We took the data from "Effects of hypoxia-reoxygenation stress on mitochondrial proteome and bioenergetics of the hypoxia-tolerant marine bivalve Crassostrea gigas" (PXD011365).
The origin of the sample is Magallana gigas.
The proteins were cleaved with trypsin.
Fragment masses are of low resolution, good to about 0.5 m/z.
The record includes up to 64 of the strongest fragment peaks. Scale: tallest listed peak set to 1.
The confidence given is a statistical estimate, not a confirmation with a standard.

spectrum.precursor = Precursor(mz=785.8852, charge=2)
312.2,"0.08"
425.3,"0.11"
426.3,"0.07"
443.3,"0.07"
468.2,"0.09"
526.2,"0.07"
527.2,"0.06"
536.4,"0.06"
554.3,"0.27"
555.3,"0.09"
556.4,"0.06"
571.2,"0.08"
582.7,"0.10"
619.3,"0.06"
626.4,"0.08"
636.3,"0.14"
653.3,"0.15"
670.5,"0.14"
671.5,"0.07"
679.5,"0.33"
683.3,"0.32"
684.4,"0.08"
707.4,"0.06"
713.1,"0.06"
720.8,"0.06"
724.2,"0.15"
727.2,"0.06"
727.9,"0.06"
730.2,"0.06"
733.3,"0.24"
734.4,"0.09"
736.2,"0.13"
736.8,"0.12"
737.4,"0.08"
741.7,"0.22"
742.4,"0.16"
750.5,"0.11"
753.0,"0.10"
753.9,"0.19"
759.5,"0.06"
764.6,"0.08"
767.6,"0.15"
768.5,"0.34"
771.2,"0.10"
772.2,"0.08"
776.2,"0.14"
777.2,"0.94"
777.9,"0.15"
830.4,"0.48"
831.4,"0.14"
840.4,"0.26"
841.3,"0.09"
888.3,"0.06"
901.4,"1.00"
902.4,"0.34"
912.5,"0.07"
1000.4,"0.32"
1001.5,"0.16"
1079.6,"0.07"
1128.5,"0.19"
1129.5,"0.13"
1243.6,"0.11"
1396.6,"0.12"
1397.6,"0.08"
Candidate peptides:
- VNNDQVAFEELHR: 99%
Mods: none | Elemental formula: C67H103N21O23 | Monoisotopic mass: 1569.7536 Da | Precursor mass error: +1.4 ppm | Matched intensity: 59% | Bond coverage: 12 of 12 | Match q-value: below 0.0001 | Neutral mass: 1569.756 Da | Residues the ladder does not order: none
Ions assigned: y2 at 312.2, y3 at 425.3, b4 at 443.3, y4-H2O at 536.4, y4 at 554.3, y4 iso1 at 555.3, b5 at 571.2, b6-NH3 at 653.3, y11-H2O++ or b6 at 670.5, y11++ at 679.5, y5 at 683.3, y5 iso1 at 684.4, b7-NH3 at 724.2, y12++ at 736.8, precursor-H2O++ at 777.2, y6 at 830.4, y6 iso1 at 831.4, b8 at 888.3, y7 at 901.4, y7 iso1 at 902.4, y8 at 1000.4, y8 iso1 at 1001.5, y9 at 1128.5, y10 at 1243.6, b12 at 1396.6, b12 iso1 at 1397.6